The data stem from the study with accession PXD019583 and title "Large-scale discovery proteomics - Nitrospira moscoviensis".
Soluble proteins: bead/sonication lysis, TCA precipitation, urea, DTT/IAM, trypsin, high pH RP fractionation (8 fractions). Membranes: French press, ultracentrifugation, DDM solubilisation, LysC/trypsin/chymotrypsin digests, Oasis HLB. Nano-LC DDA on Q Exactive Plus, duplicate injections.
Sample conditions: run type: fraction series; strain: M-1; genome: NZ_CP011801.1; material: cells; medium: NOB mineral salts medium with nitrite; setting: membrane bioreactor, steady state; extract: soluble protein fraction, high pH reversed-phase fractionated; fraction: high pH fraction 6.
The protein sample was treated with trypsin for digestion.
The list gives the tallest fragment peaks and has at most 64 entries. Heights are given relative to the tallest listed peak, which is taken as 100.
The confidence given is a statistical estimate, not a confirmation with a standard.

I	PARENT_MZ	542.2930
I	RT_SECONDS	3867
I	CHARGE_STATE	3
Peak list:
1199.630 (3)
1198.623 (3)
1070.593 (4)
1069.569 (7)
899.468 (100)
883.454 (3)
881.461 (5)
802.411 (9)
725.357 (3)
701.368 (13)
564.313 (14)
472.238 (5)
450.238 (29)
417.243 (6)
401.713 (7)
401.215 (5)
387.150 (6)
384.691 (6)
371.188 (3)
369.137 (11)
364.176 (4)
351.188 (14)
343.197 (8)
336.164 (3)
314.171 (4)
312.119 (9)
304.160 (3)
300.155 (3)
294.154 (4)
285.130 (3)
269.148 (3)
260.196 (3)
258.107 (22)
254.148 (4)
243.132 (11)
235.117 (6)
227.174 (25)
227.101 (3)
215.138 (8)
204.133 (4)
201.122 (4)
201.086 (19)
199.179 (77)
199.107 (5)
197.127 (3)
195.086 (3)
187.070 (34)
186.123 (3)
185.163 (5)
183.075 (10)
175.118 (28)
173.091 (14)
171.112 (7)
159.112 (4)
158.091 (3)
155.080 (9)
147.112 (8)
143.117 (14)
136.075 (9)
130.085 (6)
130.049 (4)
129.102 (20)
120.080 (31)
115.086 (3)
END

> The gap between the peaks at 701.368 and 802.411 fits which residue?
Peak-to-peak difference 101.043; matches threonine (T), residue mass 101.048.

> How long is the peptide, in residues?
It contains 14 residues.

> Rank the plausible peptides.
LLEAEGIPTHFIER
Confidence: 99%
Not ruled out: none found

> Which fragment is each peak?
y1 = 175.118 | y2 = 304.160 | y3 = 417.243 | y4 = 564.313 | y5 = 701.368 | y5²⁺ = 351.188 | y6 = 802.411 | y6²⁺ = 401.713 | y7 = 899.468 | y7²⁺ = 450.238 | y9 = 1069.569 | y10 = 1198.623 | b2 = 227.174 | y1-NH3 = 158.091 | y7-H2O = 881.461 | a2 = 199.179 | GI-CO internal = 143.117 | GI internal = 171.112 | EA-CO internal = 173.091 | EA-H2O internal = 183.075 | EG internal = 187.070 | PT internal = 199.107 | EA internal = 201.086 | LE-CO internal = 215.138 | LE internal = 243.132 | AEG internal = 258.107 | HF internal = 285.130 | EGI internal = 300.155 | LEA internal = 314.171 | PTH internal = 336.164 | AEGI internal = 371.188 | EAEG internal = 387.150 | PTHFIE internal = 725.357 | imm(F) = 120.080 | y10 iso1 = 1199.630